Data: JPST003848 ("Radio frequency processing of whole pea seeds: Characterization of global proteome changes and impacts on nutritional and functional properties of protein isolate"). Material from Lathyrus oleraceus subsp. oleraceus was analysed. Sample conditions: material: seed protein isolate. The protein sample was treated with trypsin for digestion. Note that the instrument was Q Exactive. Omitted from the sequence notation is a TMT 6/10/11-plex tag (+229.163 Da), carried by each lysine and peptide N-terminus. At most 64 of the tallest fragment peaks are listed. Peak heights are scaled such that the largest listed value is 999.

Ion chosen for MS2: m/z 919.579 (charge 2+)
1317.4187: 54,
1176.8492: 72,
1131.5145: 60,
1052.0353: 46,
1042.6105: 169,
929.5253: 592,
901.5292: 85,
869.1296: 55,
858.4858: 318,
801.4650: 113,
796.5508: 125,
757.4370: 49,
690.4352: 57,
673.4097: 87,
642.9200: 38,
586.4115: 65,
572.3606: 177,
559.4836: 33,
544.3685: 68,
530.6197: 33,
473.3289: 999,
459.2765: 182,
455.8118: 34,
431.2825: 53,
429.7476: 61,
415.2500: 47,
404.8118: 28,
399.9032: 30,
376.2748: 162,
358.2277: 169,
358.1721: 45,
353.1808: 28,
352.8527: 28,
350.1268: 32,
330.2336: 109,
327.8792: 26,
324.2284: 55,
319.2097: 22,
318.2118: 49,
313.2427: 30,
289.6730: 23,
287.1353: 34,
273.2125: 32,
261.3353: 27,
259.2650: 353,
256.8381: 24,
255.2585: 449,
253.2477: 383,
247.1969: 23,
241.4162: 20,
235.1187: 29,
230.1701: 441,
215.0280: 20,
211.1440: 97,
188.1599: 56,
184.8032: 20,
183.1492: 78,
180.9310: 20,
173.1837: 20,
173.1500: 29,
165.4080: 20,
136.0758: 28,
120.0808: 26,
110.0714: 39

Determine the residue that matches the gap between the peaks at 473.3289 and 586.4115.
The gap comes to 113.0826. The residue that fits is leucine or isoleucine (L/I), residue mass 113.0841.

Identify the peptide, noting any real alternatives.
QTLTQGAIPLIPK
Reliability: 99%

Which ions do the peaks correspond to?
376.2748 -> y1, 473.3289 -> y2, 586.4115 -> y3, 796.5508 -> y5, 358.2277 -> b1, 459.2765 -> b2, 572.3606 -> b3, 673.4097 -> b4, 801.4650 -> b5, 858.4858 -> b6, 929.5253 -> b7, 1042.6105 -> b8, 330.2336 -> a1, 431.2825 -> a2, 544.3685 -> a3, 901.5292 -> a7, 183.1492 -> internal-IP-CO, 211.1440 -> internal-IP, 287.1353 -> internal-TQG, 324.2284 -> internal-IPL, 358.1721 -> internal-TQGA, 230.1701 -> intact tag

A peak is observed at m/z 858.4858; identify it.
m/z 858.4858, ion b6, the first 6 residues (QTLTQG), charge 1+.